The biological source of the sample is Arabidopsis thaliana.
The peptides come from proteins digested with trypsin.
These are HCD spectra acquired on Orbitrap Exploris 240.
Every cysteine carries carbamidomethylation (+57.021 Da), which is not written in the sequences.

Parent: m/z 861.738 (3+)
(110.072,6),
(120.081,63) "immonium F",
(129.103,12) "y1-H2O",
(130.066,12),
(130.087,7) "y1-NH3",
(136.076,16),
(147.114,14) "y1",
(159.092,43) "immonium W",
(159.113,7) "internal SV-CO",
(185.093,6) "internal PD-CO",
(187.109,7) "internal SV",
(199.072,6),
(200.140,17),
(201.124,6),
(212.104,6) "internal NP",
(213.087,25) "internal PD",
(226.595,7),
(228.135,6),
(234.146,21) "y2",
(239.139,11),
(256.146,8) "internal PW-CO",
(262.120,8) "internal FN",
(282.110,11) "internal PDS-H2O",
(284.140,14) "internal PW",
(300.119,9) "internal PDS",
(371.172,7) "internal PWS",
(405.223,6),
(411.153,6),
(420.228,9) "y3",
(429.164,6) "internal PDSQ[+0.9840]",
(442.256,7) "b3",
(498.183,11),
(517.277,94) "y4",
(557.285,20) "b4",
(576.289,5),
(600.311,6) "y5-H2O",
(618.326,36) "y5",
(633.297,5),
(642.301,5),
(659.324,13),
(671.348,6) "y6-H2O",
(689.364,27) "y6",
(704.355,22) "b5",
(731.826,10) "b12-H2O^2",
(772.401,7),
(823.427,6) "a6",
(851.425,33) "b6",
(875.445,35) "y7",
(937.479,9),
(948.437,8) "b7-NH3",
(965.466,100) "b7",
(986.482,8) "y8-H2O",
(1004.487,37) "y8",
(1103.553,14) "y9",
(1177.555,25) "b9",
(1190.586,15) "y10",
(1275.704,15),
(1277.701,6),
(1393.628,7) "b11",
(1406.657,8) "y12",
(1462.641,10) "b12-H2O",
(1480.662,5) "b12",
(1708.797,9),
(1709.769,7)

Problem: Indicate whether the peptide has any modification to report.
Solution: Yes; deamidation on Q11.

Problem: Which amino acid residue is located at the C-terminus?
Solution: Lysine [K].

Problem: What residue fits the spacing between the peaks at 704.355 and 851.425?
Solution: gap=147.070; residue=phenylalanine (F); residue mass=147.068

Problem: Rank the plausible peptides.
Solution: RWVDFFNPDSQ[+0.9840]SVEWATPWSK (0.95)

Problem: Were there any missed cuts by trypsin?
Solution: The missed-cleavage count is 1, with no cut after R1.

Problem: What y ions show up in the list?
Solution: y1, y2, y3, y4, y5, y6, y7, y8, y9, y10 and y12.